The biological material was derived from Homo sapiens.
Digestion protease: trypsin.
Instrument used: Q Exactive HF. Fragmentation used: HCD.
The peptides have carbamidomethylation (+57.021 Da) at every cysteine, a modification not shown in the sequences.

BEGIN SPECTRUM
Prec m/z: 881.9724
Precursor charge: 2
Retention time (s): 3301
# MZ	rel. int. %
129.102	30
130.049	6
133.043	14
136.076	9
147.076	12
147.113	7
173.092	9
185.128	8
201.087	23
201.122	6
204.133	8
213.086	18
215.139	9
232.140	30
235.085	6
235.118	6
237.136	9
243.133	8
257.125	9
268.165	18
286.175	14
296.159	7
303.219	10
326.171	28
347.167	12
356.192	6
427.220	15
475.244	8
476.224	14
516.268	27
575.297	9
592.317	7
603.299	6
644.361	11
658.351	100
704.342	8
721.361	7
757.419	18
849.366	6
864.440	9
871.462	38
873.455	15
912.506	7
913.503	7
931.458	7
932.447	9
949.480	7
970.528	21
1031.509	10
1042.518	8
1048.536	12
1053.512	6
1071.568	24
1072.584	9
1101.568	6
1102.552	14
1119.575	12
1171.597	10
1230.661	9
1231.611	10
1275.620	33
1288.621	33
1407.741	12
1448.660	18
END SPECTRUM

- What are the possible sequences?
  QQVHVELDVAKPDLTA
Conf.: 99%

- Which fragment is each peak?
  y2-H2O 173.09
b2 257.13
y3-H2O 286.18
int(PDL) 326.17
b3 356.19
int(PDLT) 427.22
b8++ 475.24
b4-NH3 476.22
y5 516.27
b5-NH3 575.30
b5 592.32
y6 644.36
b6-NH3 704.34
b6 721.36
prec-NH3++ 873.46
b8-H2O 931.46
b8-NH3 932.45
b8 949.48
b9-NH3 1031.51
b9 1048.54
b10-H2O 1101.57
b10-NH3 1102.55
b10 1119.58
b11-NH3 1230.66
y13 1407.74